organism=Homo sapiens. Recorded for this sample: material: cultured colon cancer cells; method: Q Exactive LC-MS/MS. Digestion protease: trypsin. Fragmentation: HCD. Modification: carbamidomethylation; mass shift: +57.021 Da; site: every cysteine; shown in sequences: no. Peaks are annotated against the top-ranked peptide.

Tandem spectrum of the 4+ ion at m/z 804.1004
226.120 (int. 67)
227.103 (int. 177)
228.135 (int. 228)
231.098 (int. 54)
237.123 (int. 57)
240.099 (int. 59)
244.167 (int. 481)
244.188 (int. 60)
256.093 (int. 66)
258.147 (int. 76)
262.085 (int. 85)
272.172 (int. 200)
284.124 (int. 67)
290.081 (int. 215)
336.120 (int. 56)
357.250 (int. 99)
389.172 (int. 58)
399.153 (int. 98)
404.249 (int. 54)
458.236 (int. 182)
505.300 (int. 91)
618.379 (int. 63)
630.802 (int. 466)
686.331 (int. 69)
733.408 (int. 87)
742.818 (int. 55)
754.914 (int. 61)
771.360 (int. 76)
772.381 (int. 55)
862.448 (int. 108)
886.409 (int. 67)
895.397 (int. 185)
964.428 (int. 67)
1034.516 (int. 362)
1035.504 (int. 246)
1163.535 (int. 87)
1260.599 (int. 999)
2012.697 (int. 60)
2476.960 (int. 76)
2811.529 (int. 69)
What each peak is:
y3 +KEK 404.249
y4 +T 505.300
y5 +L 618.379
y6 +D 733.408
y7 +E 862.448
y9 +GD 1034.516
y10 +E 1163.535
y11 +P 1260.599
y11++ 630.802
b2 +NI 228.135
y2-H2O 258.147
y12-NH3++ 686.331
internal QP 226.120
internal PE 227.103
internal CE-CO 262.085
internal PEG 284.124
internal CE 290.081
internal PEGD 399.153
Shortlist:
1. NICEGGEEM[Oxidation]DNKFGVEQPEGDEDLTKEK: 90%
Mods: oxidation on M9
Chemical formula: C131H205N35O55S2
Calculated monoisotopic mass: 3212.3762 Da
Mass error: -1.1 ppm
Intensity explained: 59%
Bond coverage: 9 of 27
Species: Homo sapiens
Measured neutral mass: 3212.372 Da
Order not shown by the fragments: N1-I2, C3-Q17, G20-D21, K26-K28